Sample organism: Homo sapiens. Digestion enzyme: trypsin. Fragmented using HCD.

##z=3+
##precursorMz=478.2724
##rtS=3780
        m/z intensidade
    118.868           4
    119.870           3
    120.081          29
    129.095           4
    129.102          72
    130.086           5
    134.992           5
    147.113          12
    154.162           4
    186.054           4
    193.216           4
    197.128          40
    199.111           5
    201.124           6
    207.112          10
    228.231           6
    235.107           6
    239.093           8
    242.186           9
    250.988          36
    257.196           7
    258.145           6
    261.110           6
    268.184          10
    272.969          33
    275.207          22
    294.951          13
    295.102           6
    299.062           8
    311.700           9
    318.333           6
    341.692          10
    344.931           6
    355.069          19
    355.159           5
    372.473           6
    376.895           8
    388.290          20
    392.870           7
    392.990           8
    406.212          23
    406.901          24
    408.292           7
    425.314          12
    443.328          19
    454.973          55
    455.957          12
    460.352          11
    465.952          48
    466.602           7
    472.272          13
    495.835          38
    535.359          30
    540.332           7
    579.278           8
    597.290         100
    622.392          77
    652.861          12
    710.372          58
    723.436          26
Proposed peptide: [-17.0265]-QIEKDITSFLKK
Match confidence: secure, 99%
Competing matches: none found
Formula: C66H109N15O20; Precursor mass error: -1.4 ppm; Explained intensity: 56%; Backbone bonds with an ion: 8 of 11; Source protein: Cytochrome P450 2U1 (CYP2U1, Q7Z449); Protein's organism: Homo sapiens; Precursor neutral mass: 1431.795 Da
Interpreted peaks:
120.081,Imm-F
129.102,y(1)-H2O
130.086,y(1)-NH3
147.113,y(1)
197.128,a(2)
207.112,b(2)-H2O
235.107,internal SF
242.186,internal LK
257.196,y(2)-H2O
258.145,internal EK
268.184,y(4)(2+)
275.207,y(2)
311.700,y(5)(2+)
388.290,y(3)
406.212,b(7)(2+)
472.272,prec-H2O(3+)
535.359,y(4)
540.332,y(9)(2+)
579.278,b(5)-H2O
597.290,b(5)
622.392,y(5)
710.372,b(6)
723.436,y(6)